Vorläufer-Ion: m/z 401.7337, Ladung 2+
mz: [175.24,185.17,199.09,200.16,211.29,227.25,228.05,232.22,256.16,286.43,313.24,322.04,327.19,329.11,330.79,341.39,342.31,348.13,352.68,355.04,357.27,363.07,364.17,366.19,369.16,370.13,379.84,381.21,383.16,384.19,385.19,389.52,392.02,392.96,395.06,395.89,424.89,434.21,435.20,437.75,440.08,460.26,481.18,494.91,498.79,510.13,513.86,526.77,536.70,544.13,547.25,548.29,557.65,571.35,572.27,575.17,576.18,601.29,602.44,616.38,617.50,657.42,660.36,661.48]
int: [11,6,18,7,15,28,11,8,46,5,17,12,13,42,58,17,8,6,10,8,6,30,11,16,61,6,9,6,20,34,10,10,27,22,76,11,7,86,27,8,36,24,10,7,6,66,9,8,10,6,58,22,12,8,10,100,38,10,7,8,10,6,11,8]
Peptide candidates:
1. AAILAMGR | 0.99
Monoisotopic mass: 801.4531 Da | Precursor mass error: -0.3 ppm | Intensity explained: 36% | Bonds covered: 6 of 7 | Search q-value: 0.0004 | Protein match: Chalcone synthase (KP509_02G034200, A0A8T2V4K3) | Residues: 77-84 | Precursor neutral mass: 801.453 Da | Residues whose order the peaks leave open: G7-R8
Fragment matches: y_2 = 232.22, b_3 = 256.16, y_6^2 = 330.79, y_3 = 363.07, y_7^2 = 366.19, b_4 = 369.16, b_4+i = 370.13, y_4 = 434.21, y_4+i = 435.20, b_5 = 440.08, y_5 = 547.25, y_5+i = 548.29, b_6 = 571.35, y_6 = 660.36

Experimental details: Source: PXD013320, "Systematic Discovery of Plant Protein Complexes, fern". Origin (species): Ceratopteris richardii. enzyme=trypsin. The spectra were recorded on Orbitrap Fusion. The fragment scans are low resolution (about ±0.5 m/z).